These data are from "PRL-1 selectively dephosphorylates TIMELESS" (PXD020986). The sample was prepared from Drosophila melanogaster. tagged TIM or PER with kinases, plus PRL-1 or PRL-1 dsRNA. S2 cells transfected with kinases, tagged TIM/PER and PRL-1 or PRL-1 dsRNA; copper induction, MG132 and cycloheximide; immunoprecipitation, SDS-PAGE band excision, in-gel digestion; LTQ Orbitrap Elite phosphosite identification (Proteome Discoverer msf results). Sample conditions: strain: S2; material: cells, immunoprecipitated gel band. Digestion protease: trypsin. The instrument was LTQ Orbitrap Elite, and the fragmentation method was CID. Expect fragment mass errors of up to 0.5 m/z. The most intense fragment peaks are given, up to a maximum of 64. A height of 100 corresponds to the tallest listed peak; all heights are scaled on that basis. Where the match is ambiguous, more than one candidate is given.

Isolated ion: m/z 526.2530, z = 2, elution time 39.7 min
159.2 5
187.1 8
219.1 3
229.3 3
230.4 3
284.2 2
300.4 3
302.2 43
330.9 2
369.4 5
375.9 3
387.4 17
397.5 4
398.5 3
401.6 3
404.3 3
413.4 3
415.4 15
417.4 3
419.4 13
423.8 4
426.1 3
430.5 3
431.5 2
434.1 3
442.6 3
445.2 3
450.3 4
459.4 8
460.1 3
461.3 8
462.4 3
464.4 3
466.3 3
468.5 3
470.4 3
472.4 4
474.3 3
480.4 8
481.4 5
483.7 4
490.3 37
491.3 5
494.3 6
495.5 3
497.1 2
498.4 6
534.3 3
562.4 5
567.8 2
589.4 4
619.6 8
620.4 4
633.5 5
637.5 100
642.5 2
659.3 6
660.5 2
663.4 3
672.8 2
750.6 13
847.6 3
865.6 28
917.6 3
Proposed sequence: DADIFANTGK, 99%
Modified residues: none; Formula: C45H70N12O17; Theoretical neutral mass: 1050.4982 Da; Error: -6.4 ppm; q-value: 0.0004; Protein match: Protein Gawky (gw, Q8SY33); Measured neutral mass: 1050.491 Da
Assigned peaks:
  637.5 y(6)
  302.2 b(3)
  490.3 y(5)
  865.6 y(8)
  387.4 a(4)
  415.4 b(4)
  419.4 y(4)
  750.6 y(7)
  187.1 b(2)
  159.2 a(2)
  491.3 y(5) iso1
  562.4 b(5)
  633.5 b(6)
  472.4 y(5)-H2O
  847.6 y(8)-H2O
  284.2 b(3)-H2O